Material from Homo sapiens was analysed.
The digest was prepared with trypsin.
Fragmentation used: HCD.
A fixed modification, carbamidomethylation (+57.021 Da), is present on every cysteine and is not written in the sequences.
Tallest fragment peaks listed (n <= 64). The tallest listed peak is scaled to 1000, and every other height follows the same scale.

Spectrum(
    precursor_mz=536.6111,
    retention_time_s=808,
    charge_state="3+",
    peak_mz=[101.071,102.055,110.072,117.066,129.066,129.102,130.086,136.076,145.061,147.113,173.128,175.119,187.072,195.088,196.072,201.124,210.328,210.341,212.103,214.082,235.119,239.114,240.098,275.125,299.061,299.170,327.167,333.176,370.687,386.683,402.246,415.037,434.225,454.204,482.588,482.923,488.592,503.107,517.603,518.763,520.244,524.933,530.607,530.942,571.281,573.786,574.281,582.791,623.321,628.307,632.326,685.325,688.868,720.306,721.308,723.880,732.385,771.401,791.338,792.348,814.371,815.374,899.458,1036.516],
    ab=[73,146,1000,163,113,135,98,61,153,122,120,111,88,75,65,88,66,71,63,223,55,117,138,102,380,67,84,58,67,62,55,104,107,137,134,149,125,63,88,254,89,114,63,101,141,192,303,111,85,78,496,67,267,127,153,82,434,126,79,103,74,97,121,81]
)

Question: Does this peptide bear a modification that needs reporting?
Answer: Nope.

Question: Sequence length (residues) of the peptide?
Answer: Number of residues: 15.

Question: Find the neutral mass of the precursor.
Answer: That works out to 1606.811 Da: (m/z − 1.00728) × 3.

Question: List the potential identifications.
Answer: {"GSSLVQHQSIHTGEK": 0.99}

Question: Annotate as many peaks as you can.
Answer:
  147.113 y1
  333.176 y3
  434.225 y4
  571.281 y5
  771.401 y7
  899.458 y8
  1036.516 y9
  518.763 y9^2
  582.791 y10^2
  632.326 y11^2
  688.868 y12^2
  732.385 y13^2
  488.592 y13^3
  517.603 y14^3
  145.061 b2
  129.102 y1-H2O
  130.086 y1-NH3
  573.786 y10-H2O^2
  574.281 y10-NH3^2
  623.321 y11-H2O^2
  214.082 b3-H2O
  327.167 b4-H2O
  117.066 a2
  530.607 precursor-H2O^3
  173.128 SL-CO internal
  187.072 GE internal
  201.124 SL internal
  239.114 HT internal
  101.071 immonium Q
  102.055 immonium E
  110.072 immonium H
  530.942 precursor-H2O^3 M+1